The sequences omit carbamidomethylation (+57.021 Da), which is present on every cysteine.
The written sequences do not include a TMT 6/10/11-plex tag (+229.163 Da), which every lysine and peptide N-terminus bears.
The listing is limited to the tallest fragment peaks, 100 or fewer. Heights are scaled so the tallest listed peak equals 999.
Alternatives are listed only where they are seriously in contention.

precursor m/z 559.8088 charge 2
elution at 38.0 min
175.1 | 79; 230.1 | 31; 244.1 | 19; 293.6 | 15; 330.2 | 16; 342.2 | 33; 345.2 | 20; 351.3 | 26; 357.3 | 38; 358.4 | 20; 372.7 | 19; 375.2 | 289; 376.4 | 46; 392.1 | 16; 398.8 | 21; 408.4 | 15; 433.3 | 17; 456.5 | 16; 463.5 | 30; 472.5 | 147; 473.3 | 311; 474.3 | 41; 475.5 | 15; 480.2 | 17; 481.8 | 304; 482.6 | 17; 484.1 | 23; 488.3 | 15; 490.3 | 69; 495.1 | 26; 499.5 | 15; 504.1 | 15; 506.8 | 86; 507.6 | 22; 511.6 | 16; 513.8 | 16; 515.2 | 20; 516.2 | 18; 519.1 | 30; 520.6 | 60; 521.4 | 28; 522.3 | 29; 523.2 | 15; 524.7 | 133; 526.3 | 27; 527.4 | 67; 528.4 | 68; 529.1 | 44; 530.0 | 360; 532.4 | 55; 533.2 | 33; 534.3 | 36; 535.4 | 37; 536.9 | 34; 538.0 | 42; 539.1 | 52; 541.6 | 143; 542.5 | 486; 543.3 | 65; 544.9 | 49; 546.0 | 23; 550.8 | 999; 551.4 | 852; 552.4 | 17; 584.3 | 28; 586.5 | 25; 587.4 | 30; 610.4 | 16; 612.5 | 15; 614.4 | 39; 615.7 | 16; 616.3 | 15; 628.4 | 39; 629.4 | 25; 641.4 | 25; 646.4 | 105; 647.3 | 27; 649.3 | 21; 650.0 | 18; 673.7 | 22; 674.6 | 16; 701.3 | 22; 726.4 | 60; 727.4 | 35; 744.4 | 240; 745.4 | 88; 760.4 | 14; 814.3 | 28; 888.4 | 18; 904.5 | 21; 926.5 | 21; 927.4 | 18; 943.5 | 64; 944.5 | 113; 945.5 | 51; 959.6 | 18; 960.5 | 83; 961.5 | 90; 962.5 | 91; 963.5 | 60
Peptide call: QDRDLSR
Assignment confidence: 98%
Theoretical neutral mass: 1117.6043 Da
Bonds covered: 4 of 6
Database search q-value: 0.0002
Observed mass: 1117.603 Da
Residues the ladder does not order: Q1-D2, L5-S6
Fragment matches:
175.1: y1
375.2: y3
490.3: y4
646.4: y5
473.3: b2
744.4: b4
944.5: b6
357.3: y3-H2O
628.4: y5-H2O
726.4: b4-H2O
926.5: b6-H2O
550.8: p-H2O²⁺
376.4: y3 isotope
474.3: b2 isotope
647.3: y5 isotope
745.4: b4 isotope
945.5: b6 isotope

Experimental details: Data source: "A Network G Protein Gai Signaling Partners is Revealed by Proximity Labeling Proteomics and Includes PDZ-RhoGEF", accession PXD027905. The sample originates from Homo sapiens. Protein cleavage by trypsin. These are CID spectra acquired on Orbitrap Fusion. Low-resolution MS/MS; allow 0.5 m/z on fragment masses.